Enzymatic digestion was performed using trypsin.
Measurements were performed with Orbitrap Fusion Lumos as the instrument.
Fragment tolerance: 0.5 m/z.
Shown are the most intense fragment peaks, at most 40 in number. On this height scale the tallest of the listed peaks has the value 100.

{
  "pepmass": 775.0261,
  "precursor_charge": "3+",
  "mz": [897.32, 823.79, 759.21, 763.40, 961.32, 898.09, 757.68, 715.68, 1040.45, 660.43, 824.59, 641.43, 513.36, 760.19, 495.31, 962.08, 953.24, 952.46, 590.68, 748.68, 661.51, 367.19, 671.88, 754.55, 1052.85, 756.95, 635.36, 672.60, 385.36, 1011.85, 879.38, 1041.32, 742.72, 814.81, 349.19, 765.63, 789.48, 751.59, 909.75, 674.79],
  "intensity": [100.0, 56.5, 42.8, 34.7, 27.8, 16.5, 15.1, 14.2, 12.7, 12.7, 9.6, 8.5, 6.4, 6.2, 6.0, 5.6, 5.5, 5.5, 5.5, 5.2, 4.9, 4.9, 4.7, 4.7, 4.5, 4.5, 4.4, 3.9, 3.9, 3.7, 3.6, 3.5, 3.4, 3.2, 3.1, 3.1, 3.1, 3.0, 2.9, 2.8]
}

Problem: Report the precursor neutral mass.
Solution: The calculation (m/z − 1.00728) × 3 returns 2322.056 Da.

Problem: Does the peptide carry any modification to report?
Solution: No, none.

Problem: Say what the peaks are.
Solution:
y10 2+	671.88
y11 2+	715.68
y12 2+	759.21
y13 2+	823.79
y14 2+	897.32
y15 2+	961.32
y15 3+	641.43
y17 2+	1040.45
b6-H2O	660.43

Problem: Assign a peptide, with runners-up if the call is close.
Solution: EDGTQFESSYTFNRPLEFR
Match confidence: 0.99

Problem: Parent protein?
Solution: peptidylprolyl isomerase (SELMODRAFT_109100, D8S4T1), residues 8 to 26; it is shared, with other genes numbering 1.

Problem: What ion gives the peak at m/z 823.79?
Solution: Ion y13 2+ is the peak at m/z 823.79: the last 13 residues (ESSYTFNRPLEFR), charge 2+.

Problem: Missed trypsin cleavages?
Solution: Missed sites: 0.

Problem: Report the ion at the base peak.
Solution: The signal at m/z 897.32 corresponds to y14 2+, namely the last 14 residues (FESSYTFNRPLEFR), charge 2+.